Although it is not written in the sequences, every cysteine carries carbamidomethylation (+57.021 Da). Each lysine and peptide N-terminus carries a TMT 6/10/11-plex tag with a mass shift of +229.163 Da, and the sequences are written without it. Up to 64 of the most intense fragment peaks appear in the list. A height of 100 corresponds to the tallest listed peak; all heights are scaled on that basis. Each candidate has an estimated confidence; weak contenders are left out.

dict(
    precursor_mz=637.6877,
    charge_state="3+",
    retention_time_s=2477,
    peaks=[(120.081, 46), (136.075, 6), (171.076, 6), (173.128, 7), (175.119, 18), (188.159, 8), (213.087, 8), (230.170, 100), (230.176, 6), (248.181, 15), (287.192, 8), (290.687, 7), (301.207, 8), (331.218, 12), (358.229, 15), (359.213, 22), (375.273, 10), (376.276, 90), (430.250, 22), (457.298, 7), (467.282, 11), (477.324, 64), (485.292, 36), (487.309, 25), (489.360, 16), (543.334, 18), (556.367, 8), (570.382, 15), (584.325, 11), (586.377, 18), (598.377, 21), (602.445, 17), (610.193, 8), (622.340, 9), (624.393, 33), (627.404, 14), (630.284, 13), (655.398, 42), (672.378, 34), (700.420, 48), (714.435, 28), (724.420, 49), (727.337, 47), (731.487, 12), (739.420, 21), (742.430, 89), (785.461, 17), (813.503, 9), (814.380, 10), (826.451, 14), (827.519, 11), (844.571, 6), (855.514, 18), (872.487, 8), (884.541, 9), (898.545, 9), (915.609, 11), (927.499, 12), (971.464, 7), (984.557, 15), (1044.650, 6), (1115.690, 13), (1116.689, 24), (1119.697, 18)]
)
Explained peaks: 376.276 = y1+, 477.324 = y2+, 624.393 = y3+, 739.420 = y4+, 826.451 = y5+, 927.499 = y6+, 287.192 = b1+, 485.292 = b3+, 598.377 = b4+, 655.398 = b5+, 742.430 = b6+, 855.514 = b7+, 984.557 = b8+, 467.282 = b3-H2O+, 724.420 = b6-H2O+, 457.298 = a3+, 570.382 = a4+, 627.404 = a5+, 714.435 = a6+, 827.519 = a7+, 120.081 = immonium F, 230.170 = whole tag
Possible sequences:
1. GPTLGSIETSDFTK (99%)
Elemental formula: C79[13C]8H141N17[15N]2O28
Monoisotopic mass: 1910.0403 Da
Precursor error: +0.5 ppm
Cleavages seen: 12 of 13
Organism: Rattus norvegicus
Measured neutral mass: 1910.041 Da
Stretches of unproven order: P2-T3

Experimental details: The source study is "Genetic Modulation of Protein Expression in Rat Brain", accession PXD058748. Species sampled: Rattus norvegicus. Recorded for this sample: material: whole brain. Cleavage enzyme: trypsin. Recorded with HCD fragmentation (instrument: Orbitrap Fusion).